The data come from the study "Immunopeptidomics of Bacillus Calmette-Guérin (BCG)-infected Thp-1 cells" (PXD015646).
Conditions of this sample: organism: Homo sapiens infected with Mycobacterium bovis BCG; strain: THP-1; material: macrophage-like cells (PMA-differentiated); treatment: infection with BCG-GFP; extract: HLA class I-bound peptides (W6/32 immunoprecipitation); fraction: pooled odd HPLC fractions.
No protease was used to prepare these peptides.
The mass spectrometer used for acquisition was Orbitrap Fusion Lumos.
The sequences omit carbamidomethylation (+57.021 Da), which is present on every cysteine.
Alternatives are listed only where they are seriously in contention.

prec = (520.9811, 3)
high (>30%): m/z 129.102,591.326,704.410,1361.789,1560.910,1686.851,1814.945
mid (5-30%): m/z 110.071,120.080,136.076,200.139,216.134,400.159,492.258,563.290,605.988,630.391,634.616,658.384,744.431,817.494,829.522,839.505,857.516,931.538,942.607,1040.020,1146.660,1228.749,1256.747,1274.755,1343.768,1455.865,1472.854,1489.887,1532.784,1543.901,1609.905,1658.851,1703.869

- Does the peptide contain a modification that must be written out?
  No modification to report.

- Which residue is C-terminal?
  S, that is, serine.

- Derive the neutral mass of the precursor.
  The neutral mass is 1559.921 Da, from (m/z − 1.00728) × 3.

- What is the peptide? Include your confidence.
  AKSKSKNILVRMVS
Probability: 99%

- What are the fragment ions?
  y4 at 492.258, y5 at 591.326, y6 at 704.410, y7 at 817.494, y8 at 931.538, y10 at 1146.660, y11 at 1274.755, y12 at 1361.789, y13 at 1489.887, b2 at 200.139, b6 at 630.391, b7 at 744.431, b8 at 857.516, b13 at 1455.865, y11-H2O at 1256.747, y12-H2O at 1343.768, y13-NH3 at 1472.854, b8-H2O at 839.505, a8 at 829.522, prec at 1560.910, KS internal at 216.134

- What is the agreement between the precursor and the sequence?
  m/z calculated: 520.9800. Resulting error: +2.1 ppm.

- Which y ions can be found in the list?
  y4, y5, y6, y7, y8, y10, y11, y12 and y13.